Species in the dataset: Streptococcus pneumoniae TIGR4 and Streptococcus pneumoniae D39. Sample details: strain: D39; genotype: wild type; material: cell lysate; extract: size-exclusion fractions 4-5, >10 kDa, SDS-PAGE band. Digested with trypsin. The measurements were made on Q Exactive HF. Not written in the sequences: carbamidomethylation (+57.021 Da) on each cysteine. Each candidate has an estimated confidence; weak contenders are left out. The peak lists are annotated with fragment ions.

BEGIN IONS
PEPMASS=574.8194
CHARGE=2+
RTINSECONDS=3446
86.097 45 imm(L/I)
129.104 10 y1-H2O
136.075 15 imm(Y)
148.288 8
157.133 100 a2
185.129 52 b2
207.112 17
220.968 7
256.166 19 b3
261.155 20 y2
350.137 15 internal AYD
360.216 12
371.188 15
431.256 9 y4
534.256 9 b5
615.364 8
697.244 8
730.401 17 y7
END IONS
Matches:
1. AIAYDIAAVNK	confident
Cleavages seen: 6 of 10
Measured neutral mass: 1147.624 Da